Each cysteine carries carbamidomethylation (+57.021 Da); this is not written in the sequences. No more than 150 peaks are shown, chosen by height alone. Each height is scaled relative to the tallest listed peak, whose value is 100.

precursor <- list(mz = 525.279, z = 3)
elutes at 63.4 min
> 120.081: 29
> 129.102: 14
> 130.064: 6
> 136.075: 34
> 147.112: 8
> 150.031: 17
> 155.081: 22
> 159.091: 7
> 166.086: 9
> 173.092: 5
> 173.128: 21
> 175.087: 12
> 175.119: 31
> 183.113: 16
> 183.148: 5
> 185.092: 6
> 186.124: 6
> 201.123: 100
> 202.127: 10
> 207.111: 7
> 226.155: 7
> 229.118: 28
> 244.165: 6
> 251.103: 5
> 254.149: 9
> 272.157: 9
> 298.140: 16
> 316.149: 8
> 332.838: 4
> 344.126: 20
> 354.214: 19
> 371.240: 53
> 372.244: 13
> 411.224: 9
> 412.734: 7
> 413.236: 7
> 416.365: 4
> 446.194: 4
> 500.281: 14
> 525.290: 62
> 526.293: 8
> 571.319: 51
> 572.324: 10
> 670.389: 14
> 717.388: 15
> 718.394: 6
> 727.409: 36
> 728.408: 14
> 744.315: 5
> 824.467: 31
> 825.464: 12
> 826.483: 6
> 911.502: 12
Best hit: DLSLAYSPGVAEPVR
Estimated confidence: 99%
Modified residues: none
Elemental formula: C70H112N18O23
Matched intensity: 63%
Backbone bonds with an ion: 9 of 14
Precursor neutral mass: 1572.815 Da
Stretches of unproven order: D1-L2, L4-Y6, A11-E12, P13-V14
Assigned peaks: 201.123 a2, 371.240 y3, 571.319 y5, 727.409 y7, 136.075 imm(Y), 175.119 y1, 824.467 y8, 229.118 b2, 155.081 internal-PG, 354.214 y3-NH3, 298.140 b3-H2O, 670.389 y6, 728.408 y7 iso1, 372.244 y3 iso1, 825.464 y8 iso1, 911.502 y9, 202.127 a2 iso1, 572.324 y5 iso1, 254.149 internal-PGV, 411.224 b4-H2O, 316.149 b3, 413.236 y8++ iso1, 412.734 y8++, 186.124 y3++, 185.092 internal-SP, 251.103 internal-YS

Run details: Peptides were produced with trypsin as the protease. The peptide ions were fragmented by HCD; the mass spectrometer was Q Exactive.